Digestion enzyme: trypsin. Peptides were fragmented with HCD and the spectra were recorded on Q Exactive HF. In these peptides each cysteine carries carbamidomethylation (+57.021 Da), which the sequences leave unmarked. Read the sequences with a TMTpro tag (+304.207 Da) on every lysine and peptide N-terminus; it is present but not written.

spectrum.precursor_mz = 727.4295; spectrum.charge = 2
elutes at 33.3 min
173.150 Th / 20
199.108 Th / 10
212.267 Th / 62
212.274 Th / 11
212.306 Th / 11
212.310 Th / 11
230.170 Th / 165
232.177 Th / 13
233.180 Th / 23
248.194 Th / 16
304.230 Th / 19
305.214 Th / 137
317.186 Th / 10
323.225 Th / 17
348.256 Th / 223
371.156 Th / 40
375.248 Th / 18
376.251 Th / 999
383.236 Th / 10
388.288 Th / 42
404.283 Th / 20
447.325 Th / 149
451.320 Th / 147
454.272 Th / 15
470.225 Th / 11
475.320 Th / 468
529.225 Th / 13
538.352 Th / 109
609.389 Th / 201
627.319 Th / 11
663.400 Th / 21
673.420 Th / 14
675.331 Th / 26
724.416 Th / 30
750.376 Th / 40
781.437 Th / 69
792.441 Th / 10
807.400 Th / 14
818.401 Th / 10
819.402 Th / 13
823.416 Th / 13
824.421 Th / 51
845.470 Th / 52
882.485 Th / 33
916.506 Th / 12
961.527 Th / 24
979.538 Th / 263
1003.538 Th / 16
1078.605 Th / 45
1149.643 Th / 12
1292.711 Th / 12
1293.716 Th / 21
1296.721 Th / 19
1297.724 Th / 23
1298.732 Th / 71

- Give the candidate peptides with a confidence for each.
  AVPTGDASK
Probability: 99%
Runners-up: none

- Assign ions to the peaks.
  199.108 is PT internal, 305.214 is whole tag, 348.256 is a1, 371.156 is PTGD internal, 376.251 is b1, 447.325 is a2, 451.320 is y1, 475.320 is b2, 529.225 is PTGDAS internal, 538.352 is y2, 609.389 is y3, 673.420 is b4, 724.416 is y4, 781.437 is y5, 845.470 is b6, 882.485 is y6, 916.506 is b7, 961.527 is y7-H2O, 979.538 is y7, 1003.538 is b8, 1078.605 is y8

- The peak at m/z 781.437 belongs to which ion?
  m/z 781.437: y5, the last 5 residues (GDASK), charge 1+.

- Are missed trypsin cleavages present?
  Zero missed sites.